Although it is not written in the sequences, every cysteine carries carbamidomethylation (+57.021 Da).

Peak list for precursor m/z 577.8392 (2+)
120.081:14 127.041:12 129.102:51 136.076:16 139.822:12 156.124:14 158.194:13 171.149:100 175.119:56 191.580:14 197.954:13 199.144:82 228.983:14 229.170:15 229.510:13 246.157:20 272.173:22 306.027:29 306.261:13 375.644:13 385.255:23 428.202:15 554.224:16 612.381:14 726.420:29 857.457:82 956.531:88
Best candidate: VVVMNNILPR 0.99
Modifications: none
Elemental formula: C51H91N15O13S
Theoretical neutral mass: 1153.6641 Da
Mass error: -0.3 ppm
Explained intensity: 62%
Cleavages seen: 7 of 9
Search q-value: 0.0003
Protein's organism: Homo sapiens
Neutral mass: 1153.664 Da
Matched peaks:
171.149	a(2)
175.119	y(1)
199.144	b(2)
272.173	y(2)
385.255	y(3)
612.381	y(5)
726.420	y(6)
857.457	y(7)
956.531	y(8)

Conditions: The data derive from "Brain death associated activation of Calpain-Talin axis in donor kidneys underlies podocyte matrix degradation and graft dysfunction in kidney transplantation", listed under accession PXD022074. Source species: Homo sapiens. The protease here was trypsin. The instrument was Q Exactive HF.